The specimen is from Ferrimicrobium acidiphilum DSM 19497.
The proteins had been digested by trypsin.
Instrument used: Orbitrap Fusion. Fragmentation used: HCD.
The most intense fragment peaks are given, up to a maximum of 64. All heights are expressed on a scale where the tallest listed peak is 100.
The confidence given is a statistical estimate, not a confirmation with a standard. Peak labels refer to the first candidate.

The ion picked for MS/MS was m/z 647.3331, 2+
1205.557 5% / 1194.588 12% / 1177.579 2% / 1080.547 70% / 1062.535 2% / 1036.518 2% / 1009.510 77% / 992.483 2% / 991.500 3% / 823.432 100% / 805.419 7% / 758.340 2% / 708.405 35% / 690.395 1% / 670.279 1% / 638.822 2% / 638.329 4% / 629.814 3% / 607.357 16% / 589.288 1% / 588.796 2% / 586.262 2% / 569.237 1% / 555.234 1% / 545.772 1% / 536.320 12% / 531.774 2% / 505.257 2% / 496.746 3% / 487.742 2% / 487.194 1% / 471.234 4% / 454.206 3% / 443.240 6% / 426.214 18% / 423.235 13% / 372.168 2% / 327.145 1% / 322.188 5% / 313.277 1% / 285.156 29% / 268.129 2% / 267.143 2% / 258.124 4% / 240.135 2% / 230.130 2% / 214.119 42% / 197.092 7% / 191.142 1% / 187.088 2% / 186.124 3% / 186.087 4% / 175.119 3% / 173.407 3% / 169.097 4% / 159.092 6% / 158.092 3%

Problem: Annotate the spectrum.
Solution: 175.12 is y1; 322.19 is y2; 423.24 is y3; 536.32 is y4; 607.36 is y5; 708.41 is y6; 823.43 is y7; 1009.51 is y8; 505.26 is y8++; 1080.55 is y9; 1194.59 is y10; 214.12 is b2; 285.16 is b3; 471.23 is b4; 586.26 is b5; 758.34 is b7; 158.09 is y1-NH3; 690.40 is y6-H2O; 805.42 is y7-H2O; 991.50 is y8-H2O; 992.48 is y8-NH3; 496.75 is y8-NH3++; 1062.54 is y9-H2O; 531.77 is y9-H2O++; 588.80 is y10-H2O++; 589.29 is y10-NH3++; 197.09 is b2-NH3; 267.14 is b3-H2O; 268.13 is b3-NH3; 454.21 is b4-NH3; 569.24 is b5-NH3; 670.28 is b6-NH3; 186.12 is a2; 443.24 is a4; 638.33 is precursor-H2O++; 638.82 is precursor-NH3++; 186.09 is int NA; 230.13 is int AW-CO; 258.12 is int AW; 372.17 is int NAW; 487.19 is int NAWD; 159.09 is Imm-W

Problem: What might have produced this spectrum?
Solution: VNAWDTALTFR
How sure: 99%

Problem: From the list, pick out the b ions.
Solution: b2, b3, b4, b5 and b7.

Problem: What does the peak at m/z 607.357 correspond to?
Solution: The ion y5 gives the peak at m/z 607.357; it corresponds to the last 5 residues (ALTFR), charge 1+.

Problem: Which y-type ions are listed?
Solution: y1, y2, y3, y4, y5, y6, y7, y8, y9 and y10.